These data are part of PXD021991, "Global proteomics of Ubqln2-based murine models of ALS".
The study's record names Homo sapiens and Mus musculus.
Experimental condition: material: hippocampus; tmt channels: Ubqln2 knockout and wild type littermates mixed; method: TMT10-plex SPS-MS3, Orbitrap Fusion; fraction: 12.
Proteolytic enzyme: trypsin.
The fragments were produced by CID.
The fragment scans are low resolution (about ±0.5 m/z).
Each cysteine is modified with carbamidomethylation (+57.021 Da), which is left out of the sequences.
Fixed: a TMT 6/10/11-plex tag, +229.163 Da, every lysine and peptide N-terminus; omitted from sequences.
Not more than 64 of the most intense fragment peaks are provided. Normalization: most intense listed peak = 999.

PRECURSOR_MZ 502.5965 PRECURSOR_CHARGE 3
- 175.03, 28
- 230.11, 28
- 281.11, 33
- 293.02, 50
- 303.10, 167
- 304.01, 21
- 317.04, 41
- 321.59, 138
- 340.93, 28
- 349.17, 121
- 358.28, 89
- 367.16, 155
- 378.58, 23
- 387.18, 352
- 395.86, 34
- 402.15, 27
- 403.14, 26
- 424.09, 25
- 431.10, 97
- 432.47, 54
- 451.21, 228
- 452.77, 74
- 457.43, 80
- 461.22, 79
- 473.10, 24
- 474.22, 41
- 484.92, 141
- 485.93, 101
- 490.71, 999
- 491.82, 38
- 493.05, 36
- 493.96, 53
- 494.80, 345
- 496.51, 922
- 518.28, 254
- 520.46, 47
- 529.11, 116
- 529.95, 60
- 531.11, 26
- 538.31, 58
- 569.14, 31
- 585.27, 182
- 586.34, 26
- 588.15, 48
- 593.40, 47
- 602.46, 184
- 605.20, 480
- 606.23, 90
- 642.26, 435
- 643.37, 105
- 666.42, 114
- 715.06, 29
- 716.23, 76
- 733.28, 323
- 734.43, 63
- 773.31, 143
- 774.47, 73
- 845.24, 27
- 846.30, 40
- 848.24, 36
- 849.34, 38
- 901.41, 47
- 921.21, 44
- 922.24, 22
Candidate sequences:
1. QVQGMQSSQQR (firm, 99%)
PTMs: only the fixed ones
Chemical formula: C57[13C]4H105N20[15N]O21S
Precursor error: +3.8 ppm
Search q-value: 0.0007
Marked peaks: 175.03 [y1], 303.10 [y2], 321.59 [b4++], 358.28 [b1 or y6-H2O++], 367.16 [y6++], 387.18 [b5++], 431.10 [y3], 451.21 [b6++], 461.22 [y8++], 494.80 [b7++], 496.51 [parent-H2O+++], 518.28 [y4], 529.11 [b8-H2O++], 538.31 [b8++], 585.27 [b3], 586.34 [b3 isotope], 588.15 [y5-NH3], 602.46 [b9++], 605.20 [y5], 606.23 [y5 isotope], 642.26 [b4], 643.37 [b4 isotope], 666.42 [b10++], 716.23 [y6-NH3], 733.28 [y6], 734.43 [y6 isotope], 773.31 [b5], 774.47 [b5 isotope], 846.30 [y7-H2O], 901.41 [b6]